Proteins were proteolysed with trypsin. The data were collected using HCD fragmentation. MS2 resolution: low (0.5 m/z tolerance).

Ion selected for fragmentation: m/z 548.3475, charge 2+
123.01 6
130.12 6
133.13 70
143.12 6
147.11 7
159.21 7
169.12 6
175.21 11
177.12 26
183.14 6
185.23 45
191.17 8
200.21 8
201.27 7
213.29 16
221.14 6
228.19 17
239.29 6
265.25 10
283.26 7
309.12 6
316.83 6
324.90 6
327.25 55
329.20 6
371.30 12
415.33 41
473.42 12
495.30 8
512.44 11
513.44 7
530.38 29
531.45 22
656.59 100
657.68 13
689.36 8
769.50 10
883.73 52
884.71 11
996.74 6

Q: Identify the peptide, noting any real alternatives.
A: VINLPALSLR (99%)

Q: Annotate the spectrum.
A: y1 (175.21), a2 (185.23), b2 (213.29), b3-H2O (309.12), b3 (327.25), y6 (656.59), y6 isotope (657.68), y7 (769.50), y8 (883.73), y8 isotope (884.71), y9 (996.74)

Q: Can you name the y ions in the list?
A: y1, y6, y7, y8 and y9.

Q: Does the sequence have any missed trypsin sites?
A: No site was missed.